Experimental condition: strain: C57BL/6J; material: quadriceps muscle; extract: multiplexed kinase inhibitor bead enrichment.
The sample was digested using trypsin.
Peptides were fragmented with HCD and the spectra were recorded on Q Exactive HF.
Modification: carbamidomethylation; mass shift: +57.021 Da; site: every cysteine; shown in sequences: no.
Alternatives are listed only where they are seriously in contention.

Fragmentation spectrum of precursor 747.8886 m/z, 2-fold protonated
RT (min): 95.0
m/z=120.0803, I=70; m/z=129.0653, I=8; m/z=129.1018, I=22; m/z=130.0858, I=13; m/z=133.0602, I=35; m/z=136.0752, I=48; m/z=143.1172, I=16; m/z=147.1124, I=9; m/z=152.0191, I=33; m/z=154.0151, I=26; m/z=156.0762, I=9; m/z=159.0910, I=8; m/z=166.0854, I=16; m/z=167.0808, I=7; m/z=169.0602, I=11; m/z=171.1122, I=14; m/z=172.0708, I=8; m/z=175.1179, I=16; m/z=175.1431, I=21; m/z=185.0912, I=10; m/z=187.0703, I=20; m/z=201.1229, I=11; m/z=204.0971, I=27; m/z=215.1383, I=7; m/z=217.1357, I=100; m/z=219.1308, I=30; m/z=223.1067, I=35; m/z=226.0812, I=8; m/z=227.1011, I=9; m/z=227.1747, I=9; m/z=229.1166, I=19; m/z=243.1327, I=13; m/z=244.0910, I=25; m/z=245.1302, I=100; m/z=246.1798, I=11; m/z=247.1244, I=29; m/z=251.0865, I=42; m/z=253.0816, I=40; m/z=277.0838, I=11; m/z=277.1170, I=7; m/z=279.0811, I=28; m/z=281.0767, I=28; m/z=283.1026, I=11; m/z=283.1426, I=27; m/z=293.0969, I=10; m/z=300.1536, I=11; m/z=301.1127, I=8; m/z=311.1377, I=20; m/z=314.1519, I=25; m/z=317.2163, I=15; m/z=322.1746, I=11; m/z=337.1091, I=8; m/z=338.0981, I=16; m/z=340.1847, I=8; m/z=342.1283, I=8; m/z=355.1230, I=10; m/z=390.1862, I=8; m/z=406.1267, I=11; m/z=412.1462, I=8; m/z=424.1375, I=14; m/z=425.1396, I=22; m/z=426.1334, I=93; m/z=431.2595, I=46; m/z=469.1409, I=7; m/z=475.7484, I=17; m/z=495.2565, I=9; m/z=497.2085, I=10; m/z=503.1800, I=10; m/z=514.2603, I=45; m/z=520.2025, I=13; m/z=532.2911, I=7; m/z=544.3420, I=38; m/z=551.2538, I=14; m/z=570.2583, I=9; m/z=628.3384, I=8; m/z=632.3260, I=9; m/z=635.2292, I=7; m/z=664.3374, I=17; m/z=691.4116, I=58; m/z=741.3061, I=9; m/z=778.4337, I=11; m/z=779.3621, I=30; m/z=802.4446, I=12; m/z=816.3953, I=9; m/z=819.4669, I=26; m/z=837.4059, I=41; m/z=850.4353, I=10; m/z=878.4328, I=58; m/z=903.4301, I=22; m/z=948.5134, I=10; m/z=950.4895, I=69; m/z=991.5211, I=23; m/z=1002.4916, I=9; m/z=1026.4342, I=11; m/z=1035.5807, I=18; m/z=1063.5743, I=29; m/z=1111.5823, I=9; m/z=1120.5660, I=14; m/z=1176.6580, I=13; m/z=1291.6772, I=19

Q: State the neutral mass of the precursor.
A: It is 1493.763 Da, since (m/z − 1.00728) × 2 gives that value.

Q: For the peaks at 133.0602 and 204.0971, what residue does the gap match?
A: The spacing comes out at 71.0369. That corresponds to alanine (A), residue mass 71.0371.

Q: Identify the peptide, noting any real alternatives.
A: DRLEPPELILDAN - 99%

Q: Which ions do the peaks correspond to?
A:
950.4895,b8+
514.2603,b4+
837.4059,b7+
133.0602,y1+
1063.5743,b9+
204.0971,y2+
187.0703,y2-NH3+
1291.6772,b11+
1035.5807,a9+
475.7484,b8++
1176.6580,b10+
301.1127,y3-H2O+
532.2911,b9++

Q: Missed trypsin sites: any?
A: 1 found, after R2.